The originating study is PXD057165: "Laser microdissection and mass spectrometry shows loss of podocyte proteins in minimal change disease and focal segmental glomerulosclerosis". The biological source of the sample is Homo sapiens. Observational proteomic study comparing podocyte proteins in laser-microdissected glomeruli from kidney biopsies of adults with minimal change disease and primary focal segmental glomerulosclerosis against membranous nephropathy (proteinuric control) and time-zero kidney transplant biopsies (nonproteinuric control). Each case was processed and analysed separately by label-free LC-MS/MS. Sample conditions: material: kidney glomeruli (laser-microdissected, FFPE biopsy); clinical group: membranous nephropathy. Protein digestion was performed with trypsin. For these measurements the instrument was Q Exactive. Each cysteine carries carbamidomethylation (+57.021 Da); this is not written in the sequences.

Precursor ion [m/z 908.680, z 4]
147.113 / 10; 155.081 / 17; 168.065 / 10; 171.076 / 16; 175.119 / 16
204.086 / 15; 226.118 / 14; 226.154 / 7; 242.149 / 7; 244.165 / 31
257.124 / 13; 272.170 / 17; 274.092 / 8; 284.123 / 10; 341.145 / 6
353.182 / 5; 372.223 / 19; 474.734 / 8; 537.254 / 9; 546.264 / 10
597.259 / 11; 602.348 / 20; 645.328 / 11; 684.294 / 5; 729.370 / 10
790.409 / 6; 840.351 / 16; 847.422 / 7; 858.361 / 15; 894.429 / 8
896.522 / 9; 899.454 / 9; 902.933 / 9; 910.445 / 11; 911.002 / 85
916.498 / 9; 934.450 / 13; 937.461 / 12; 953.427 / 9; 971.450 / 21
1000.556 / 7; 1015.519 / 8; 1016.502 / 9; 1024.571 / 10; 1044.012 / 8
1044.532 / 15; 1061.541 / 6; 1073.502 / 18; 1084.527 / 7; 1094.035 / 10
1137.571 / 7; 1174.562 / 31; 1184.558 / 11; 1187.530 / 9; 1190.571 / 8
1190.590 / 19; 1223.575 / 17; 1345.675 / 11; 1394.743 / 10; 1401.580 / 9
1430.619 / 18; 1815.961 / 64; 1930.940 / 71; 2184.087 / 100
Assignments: 147.113 = y1 +K, 244.165 = y2 +P, 790.409 = y7, 1000.556 = y9 +PI, 937.461 = y17++, 1930.940 = y18 +G, 1015.519 = y19++ +V, 1044.012 = y20++ +G, 2184.087 = y21 +P, 597.259 = b6, 684.294 = b7 +S, 858.361 = b9 +SS, 971.450 = b10 +L, 1187.530 = b12 +TD, 226.154 = y2-H2O, 840.351 = b9-H2O, 953.427 = b10-H2O, 1430.619 = b15-H2O
Plausible peptides: {"SDSHGLSSSLTDSSSPGVGASCRPSSQPIMSQSLPK": "90%"}
PTMs: only the fixed ones
Chemical formula: C147H243N45O58S2
Monoisotopic mass: 3630.6890 Da
Explained intensity: 35%
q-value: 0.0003
Protein match: SLIT-ROBO Rho GTPase-activating protein 2 (SRGAP2, O75044)
Protein positions: 852-887
Observed mass: 3630.691 Da